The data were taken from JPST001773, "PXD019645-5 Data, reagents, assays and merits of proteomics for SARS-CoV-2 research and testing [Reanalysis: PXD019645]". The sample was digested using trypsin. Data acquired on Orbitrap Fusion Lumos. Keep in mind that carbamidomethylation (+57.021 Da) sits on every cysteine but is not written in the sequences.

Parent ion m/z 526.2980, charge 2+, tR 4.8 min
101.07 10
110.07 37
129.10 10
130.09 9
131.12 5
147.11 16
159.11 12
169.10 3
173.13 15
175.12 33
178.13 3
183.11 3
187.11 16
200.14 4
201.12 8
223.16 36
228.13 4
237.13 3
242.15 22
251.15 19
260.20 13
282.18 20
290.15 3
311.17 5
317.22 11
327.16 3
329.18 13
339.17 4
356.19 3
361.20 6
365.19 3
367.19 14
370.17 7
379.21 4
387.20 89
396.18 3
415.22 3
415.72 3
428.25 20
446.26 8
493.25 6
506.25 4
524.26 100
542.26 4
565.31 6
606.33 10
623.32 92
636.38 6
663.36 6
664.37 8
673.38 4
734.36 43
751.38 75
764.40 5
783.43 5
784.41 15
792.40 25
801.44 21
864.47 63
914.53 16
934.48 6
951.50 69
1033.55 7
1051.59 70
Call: HIQNIGEIK, probability 99%
Chemical formula: C46H78N14O14 | Cleavages seen: 8 of 8 | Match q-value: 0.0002 | Residues the ladder does not order: none
Assigned peaks: y1+ 147.11, y2+ 260.20, y4+ 446.26, y6+ 673.38, y7+ 801.44, y8+ 914.53, b2+ 251.15, b3+ 379.21, b4+ 493.25, b5+ 606.33, b6+ 663.36, b7+ 792.40, y1-H2O+ 129.10, y1-NH3+ 130.09, y4-H2O+ 428.25, y7-H2O+ 783.43, y7-NH3+ 784.41, b3-H2O+ 361.20, a2+ 223.16, a7+ 764.40, precursor+ 1051.59, int IQN 356.19, imm. Q 101.07, imm. H 110.07